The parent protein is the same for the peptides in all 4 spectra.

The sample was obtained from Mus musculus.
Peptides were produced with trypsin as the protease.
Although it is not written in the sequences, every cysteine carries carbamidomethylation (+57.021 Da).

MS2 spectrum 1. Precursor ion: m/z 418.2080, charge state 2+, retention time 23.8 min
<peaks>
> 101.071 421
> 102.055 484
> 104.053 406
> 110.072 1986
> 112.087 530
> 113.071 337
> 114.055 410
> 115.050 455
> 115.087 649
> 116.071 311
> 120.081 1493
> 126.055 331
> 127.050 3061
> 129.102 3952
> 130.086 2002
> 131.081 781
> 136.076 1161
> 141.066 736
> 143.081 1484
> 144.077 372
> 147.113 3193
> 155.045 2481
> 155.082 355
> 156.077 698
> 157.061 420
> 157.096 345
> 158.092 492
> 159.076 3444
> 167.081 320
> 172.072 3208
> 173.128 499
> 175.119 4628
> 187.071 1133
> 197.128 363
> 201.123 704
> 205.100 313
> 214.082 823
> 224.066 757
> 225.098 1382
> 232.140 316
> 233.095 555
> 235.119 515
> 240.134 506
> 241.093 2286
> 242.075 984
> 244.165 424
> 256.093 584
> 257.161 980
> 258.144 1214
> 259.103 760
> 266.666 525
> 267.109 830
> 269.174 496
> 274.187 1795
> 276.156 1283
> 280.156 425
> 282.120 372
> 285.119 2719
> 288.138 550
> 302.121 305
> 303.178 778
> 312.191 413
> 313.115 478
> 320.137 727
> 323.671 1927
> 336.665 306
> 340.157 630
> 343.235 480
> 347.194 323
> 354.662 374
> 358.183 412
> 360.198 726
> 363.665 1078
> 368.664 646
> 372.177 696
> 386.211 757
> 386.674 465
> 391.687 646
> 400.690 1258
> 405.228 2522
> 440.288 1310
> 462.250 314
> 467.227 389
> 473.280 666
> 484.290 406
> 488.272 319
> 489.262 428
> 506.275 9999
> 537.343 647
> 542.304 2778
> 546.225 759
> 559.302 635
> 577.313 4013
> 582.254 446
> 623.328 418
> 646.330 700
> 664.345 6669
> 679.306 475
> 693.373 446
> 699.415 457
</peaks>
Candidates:
1. GNSATMVR	very high, 99%
Peaks accounted for: 506.275 y4, 664.345 y6, 175.119 y1, 577.313 y5, 159.076 internal SA, 172.072 b2, 405.228 y3, 155.045 b2-NH3, 241.093 b3-H2O, 323.671 y6-H2O^2, 274.187 y2, 242.075 b3-NH3, 257.161 y2-NH3, 131.081 internal SA-CO, 259.103 b3, 141.066 internal SA-H2O, 646.330 y6-H2O, 559.302 y5-H2O, 233.095 internal TM, 112.087 imm(R-NH3), 158.092 y1-NH3, 313.115 b4-NH3, 280.156 y5-H2O^2, 104.053 imm(M), 144.077 a2, 205.100 internal TM-CO

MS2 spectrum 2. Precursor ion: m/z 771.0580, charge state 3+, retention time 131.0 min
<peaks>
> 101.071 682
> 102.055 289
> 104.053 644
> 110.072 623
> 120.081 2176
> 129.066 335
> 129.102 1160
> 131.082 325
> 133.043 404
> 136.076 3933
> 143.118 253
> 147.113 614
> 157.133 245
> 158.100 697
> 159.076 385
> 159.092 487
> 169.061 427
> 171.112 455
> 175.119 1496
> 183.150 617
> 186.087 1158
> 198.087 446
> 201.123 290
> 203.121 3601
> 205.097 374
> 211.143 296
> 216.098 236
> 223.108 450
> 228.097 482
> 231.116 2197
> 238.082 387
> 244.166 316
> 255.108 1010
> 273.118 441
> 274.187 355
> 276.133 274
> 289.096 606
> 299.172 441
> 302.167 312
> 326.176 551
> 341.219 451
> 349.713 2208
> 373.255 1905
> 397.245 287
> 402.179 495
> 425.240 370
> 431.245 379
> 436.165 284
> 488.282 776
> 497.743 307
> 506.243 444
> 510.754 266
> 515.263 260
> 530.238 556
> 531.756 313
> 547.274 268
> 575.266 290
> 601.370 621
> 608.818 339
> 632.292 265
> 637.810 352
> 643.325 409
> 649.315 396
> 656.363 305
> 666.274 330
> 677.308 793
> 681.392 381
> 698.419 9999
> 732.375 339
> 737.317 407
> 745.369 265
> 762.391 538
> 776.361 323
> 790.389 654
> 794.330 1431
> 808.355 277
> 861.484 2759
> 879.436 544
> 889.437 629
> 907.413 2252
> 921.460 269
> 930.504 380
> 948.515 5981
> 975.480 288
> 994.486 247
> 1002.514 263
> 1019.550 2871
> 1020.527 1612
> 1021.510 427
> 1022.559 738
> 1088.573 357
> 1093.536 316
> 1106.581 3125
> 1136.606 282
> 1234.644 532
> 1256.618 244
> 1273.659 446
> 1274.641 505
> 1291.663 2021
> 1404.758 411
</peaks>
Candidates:
1. MVFGACAGLIGQSASYPLDVVR	very high, 99%
Peaks accounted for: 698.419 y6, 948.515 y8, 136.076 imm(Y), 203.121 a2, 1106.581 y10, 1019.550 y9, 861.484 y7, 907.413 b9, 349.713 y6^2, 231.116 b2, 120.081 imm(F), 1291.663 y12, 373.255 y3, 175.119 y1, 794.330 b8, 186.087 internal GQ, 255.108 internal GQS-H2O, 488.282 y4, 101.071 imm(Q), 104.053 imm(M), 601.370 y5, 183.150 internal PL-CO, 289.096 internal GAC, 1234.644 y11, 1274.641 y12-NH3, 402.179 internal CAGL, 171.112 internal GL, 341.219 internal GLIG, 1273.659 y12-H2O, 198.087 internal QS-H2O, 506.243 b5, 299.172 internal IGQ, 273.118 internal GQS, 1404.758 y13, 737.317 b7, 133.043 imm(C(cam)), 159.076 internal SA, 681.392 y6-NH3, 930.504 y8-H2O, 431.245 y7^2, 205.097 internal FG, 425.240 internal PLDV, 1088.573 y10-H2O, 274.187 y2, 608.818 y11-H2O^2, 129.066 internal GA, 666.274 b6, 131.082 internal SA-CO, 211.143 internal PL, 436.165 internal FGAC, 276.133 internal FGA, 143.118 internal GL-CO, 216.098 internal QS

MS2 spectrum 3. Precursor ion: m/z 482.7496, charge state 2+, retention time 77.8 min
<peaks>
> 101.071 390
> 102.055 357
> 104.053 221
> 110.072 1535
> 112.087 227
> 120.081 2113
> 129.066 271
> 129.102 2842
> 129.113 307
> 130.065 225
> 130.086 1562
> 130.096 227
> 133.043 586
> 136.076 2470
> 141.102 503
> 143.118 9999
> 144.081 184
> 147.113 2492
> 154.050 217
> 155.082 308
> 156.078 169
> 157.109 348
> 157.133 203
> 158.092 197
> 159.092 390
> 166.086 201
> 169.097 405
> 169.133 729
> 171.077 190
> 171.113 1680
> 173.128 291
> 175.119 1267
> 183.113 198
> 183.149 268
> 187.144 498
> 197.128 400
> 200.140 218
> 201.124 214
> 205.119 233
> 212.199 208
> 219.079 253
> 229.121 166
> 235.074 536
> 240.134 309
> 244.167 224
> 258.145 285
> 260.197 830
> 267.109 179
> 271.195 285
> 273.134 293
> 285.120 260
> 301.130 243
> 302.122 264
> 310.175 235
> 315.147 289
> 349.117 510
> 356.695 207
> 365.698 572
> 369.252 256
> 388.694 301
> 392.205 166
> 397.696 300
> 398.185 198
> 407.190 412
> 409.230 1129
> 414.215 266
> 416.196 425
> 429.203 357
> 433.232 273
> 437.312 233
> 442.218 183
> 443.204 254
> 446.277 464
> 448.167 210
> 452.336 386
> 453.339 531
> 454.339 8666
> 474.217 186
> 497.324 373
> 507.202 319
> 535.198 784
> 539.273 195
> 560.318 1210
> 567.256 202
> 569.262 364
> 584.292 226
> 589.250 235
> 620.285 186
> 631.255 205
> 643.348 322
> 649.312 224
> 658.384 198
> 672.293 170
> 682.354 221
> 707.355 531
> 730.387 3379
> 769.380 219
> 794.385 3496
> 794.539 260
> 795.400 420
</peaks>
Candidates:
1. GLSM(+15.99)NWLK	very high, 99%
Peaks accounted for: 143.118 a2, 794.385 y6, 730.387 y6-CH4SO, 129.102 y1-H2O, 147.113 y1, 171.113 b2, 130.086 y1-NH3, 560.318 y4, 260.197 y2, 535.198 internal SM(+15.99)NW, 365.698 y6-CH4SO^2, 707.355 y5, 349.117 internal SM(+15.99)N, 446.277 y3, 159.092 imm(W), 240.134 b3-H2O, 388.694 y6-H2O^2, 397.696 y6^2, 258.145 b3, 414.215 internal NWL, 104.053 imm(M), 448.167 internal M(+15.99)NW

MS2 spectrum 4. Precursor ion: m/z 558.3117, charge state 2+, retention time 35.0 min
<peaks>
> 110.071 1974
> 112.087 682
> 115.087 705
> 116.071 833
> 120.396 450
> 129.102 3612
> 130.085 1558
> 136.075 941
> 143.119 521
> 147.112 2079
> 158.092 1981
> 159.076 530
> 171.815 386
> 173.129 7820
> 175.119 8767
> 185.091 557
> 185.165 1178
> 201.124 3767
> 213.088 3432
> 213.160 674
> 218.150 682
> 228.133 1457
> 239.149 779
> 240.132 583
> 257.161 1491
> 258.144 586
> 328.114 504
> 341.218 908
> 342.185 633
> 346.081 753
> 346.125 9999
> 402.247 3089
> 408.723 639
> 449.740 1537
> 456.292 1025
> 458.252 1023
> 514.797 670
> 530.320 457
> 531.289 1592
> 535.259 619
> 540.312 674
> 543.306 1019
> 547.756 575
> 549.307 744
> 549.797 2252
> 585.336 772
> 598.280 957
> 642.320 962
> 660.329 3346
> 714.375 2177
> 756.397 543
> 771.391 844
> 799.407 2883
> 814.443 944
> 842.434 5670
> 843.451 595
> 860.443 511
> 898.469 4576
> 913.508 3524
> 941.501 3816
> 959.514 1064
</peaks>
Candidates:
1. SIVREEGAVR	very high, 99%
Peaks accounted for: 175.119 y1, 173.129 a2, 842.434 b8, 898.469 y8-NH3, 941.501 b9, 201.124 b2, 913.508 a9, 660.329 y6, 402.247 y4, 799.407 y7-NH3, 549.797 parent-NH3^2, 714.375 b6, 158.092 y1-NH3, 531.289 y5, 449.740 y8-NH3^2, 257.161 y2-NH3, 228.133 internal GAV, 185.165 internal IV-CO, 456.292 b4, 458.252 y8^2, 642.320 y6-H2O, 814.443 a8, 771.391 b7, 585.336 b5, 549.307 parent-H2O^2, 112.087 imm(R-NH3), 213.160 internal IV, 514.797 y9^2, 408.723 y7^2

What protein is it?
Mitochondrial coenzyme A transporter SLC25A42 (Slc25a42, Q8R0Y8).

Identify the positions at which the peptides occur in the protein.
GNSATMVR (92-99), MVFGACAGLIGQSASYPLDVVR (230-251), SIVREEGAVR (273-282), GLSMNWLK (287-294).

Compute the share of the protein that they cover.
Of 318 residues, they cover 48 (15%).